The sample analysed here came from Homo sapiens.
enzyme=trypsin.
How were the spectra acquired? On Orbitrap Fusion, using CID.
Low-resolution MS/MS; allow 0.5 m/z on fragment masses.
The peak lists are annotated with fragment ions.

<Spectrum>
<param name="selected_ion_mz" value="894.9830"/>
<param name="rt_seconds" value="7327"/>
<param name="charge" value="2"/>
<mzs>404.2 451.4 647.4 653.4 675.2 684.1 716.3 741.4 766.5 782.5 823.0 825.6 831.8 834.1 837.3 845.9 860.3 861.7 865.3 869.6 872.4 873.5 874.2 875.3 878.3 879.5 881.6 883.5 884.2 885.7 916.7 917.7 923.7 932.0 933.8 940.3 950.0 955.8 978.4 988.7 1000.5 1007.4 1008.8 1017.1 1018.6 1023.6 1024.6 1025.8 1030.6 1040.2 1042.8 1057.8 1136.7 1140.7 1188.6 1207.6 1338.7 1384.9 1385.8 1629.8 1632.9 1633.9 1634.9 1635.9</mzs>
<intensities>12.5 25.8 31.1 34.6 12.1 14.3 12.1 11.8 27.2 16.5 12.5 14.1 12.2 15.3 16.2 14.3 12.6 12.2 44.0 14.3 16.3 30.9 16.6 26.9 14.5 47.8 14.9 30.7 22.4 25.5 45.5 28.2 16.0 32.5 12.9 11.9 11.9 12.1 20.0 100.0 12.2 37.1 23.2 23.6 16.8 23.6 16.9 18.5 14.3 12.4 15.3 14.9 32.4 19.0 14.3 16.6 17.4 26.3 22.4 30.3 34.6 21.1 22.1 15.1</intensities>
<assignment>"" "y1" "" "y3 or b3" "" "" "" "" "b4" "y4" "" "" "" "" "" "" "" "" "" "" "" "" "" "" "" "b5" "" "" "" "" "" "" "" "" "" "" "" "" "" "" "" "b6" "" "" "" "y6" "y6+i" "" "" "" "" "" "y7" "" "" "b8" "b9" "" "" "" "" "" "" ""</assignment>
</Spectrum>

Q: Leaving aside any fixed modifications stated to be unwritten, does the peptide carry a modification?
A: Yes, record a TMTpro tag on the N-terminus, carbamidomethylation on C1 and a TMTpro tag on K10.

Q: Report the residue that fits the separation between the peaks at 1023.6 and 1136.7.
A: Observed 113.1, residue mass 113.1, matched to leucine or isoleucine (L/I).

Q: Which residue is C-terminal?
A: The residue is lysine (K).

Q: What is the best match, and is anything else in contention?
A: [TMTpro]-C[Carbamidomethyl]GMILQEAMK[TMTpro]
Posterior probability: 0.99